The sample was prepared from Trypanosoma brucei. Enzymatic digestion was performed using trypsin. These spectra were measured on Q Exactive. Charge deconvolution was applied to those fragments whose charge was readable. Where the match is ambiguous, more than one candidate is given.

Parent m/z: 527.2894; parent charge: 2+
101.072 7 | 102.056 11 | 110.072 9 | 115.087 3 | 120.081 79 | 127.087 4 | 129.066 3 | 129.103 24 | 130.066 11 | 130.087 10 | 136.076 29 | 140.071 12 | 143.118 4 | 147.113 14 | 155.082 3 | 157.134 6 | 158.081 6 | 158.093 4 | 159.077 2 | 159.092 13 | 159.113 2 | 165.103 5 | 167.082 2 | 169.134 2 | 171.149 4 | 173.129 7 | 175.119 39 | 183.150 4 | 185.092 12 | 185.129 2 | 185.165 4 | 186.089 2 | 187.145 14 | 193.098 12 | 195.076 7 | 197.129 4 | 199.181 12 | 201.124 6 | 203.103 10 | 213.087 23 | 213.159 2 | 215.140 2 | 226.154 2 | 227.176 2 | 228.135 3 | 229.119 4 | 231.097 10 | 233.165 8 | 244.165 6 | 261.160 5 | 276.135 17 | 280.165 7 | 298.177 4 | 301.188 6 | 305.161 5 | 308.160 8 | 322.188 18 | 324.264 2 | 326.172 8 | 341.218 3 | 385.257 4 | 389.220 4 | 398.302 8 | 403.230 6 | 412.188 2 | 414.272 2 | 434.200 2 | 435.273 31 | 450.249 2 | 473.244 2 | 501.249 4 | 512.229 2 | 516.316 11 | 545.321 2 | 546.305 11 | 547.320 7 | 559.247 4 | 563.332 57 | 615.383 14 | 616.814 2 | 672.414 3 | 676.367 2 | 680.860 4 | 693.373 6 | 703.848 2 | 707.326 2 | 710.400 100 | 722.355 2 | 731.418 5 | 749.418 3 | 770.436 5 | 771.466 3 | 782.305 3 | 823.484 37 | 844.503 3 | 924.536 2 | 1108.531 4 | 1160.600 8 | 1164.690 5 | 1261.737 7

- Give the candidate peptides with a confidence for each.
  ETIFQLFR
Confidence: 99%
Lower-ranked matches: none found

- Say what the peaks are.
  710.400: y5
120.081: immonium F
563.332: y4
175.119: y1
823.484: y6
435.273: y3
213.087: b2-H2O
322.188: y2
276.135: internal-FQ
187.145: internal-TI-CO
546.305: y4-NH3
102.056: a1
231.097: b2
203.103: a2
326.172: b3-H2O
233.165: internal-IF-CO
101.072: immonium Q
693.373: y5-NH3
305.161: y2-NH3
261.160: internal-IF
389.220: internal-IFQ
197.129: internal-TI-H2O
158.093: y1-NH3
545.321: y4-H2O
215.140: internal-TI
473.244: b4-H2O
924.536: y7

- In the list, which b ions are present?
  b2.

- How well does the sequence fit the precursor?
  The mass error is -1.2 ppm, as the calculated m/z is 527.2900.

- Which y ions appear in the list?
  y1, y2, y3, y4, y5, y6 and y7.